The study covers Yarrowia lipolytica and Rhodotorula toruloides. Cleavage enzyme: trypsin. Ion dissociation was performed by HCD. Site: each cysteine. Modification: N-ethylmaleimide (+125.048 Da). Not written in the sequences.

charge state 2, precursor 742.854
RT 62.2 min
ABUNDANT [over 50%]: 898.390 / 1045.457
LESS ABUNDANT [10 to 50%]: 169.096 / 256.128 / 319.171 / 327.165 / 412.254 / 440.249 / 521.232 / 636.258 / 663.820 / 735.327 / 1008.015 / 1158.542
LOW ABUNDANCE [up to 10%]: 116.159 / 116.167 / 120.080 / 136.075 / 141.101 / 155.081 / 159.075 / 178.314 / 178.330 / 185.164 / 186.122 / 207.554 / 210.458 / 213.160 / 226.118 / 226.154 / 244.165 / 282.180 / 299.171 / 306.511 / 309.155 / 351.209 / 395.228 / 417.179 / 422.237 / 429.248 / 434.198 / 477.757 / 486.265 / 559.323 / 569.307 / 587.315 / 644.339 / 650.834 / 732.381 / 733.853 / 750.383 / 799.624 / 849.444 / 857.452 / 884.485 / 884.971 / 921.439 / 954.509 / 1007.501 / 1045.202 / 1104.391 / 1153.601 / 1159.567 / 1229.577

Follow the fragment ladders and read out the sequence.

The precursor at m/z 742.854 with charge 2+ has a neutral mass of 1483.693 Da.

y series, C-terminal residue first, counted from water plus a proton (19.018):
y ion 319.171: +300.153 = an unresolved gap
y ion 434.198: +115.027 = D
y ion 521.232: +87.034 = S
y ion 636.258: +115.026 = D
y ion 735.327: +99.069 = V
y ion 898.390: +163.063 = Y
y ion 1045.457: +147.067 = F
y ion 1158.542: +113.085 = L/I
y ion 1229.577: +71.035 = A
Intact peptide (MH+) less the final y ion: 255.12 = an unresolved gap

Reading the b ions from the N-terminus, with a proton (1.007) as the start:
b2 159.075: +158.068 = maybe A + S, or G + T; order not shown
b3 256.128: +97.053 = P
b4 327.165: +71.037 = A
b5 440.249: +113.084 = L/I
b6 587.315: +147.066 = F
b7 750.383: +163.068 = Y
b8 849.444: +99.061 = V

Result: {158.068}PALFYVDSD{300.153}, incomplete where a mass is shown. Mass does not tell L from I, so L stands for either.

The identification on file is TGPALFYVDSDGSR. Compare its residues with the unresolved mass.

The gap of 158.068 is TG, calculated 158.069.
The gap of 300.153 is GSR, calculated 300.155.
Peptide mass: 1483.694 Da (calculated).

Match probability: 0.99
Matched peaks:
- F immonium, 120.080
- Y immonium, 136.075
- int. PA-CO, 141.101
- int. GP, 155.081
- b2, 159.075
- int. PA, 169.096
- int. GPA, 226.118
- b3, 256.128
- int. PAL, 282.180
- a4, 299.171
- b4-H2O, 309.155
- y3, 319.171
- b4, 327.165
- a5, 412.254
- b5-H2O, 422.237
- int. PALF, 429.248
- y4, 434.198
- b5, 440.249
- y5, 521.232
- a6, 559.323
- b6-H2O, 569.307
- b6, 587.315
- y6, 636.258
- y12²⁺, 663.820
- parent-H2O²⁺, 733.853
- y7, 735.327
- b7, 750.383
- b8, 849.444
- y8, 898.390
- y9, 1045.457
- y10, 1158.542
- y11, 1229.577